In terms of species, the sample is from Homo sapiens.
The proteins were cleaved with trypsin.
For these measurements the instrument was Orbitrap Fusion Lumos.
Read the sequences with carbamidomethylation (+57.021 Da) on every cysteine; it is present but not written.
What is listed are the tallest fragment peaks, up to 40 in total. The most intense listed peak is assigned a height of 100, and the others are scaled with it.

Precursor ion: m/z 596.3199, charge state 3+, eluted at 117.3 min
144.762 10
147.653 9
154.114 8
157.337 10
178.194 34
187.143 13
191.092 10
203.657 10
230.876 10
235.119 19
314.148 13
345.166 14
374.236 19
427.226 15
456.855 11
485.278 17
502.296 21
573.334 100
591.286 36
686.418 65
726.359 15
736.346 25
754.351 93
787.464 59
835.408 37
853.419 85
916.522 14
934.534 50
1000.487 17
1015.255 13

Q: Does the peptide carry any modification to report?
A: No, none to report.

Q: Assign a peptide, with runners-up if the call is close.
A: HPQLDYVFTLAQNLK
Match probability: 99%

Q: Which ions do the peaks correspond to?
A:
| m/z | ion |
|---|---|
| 573.334 | y5 |
| 754.351 | b6 |
| 853.419 | b7 |
| 686.418 | y6 |
| 787.464 | y7 |
| 934.534 | y8 |
| 835.408 | b7-H2O |
| 591.286 | b5 |
| 736.346 | b6-H2O |
| 502.296 | y4 |
| 374.236 | y3 |
| 235.119 | b2 |
| 1000.487 | b8 |
| 726.359 | a6 |
| 427.226 | int(LAQN) |
| 916.522 | y8-H2O |
| 345.166 | b3-H2O |
| 314.148 | int(AQN) |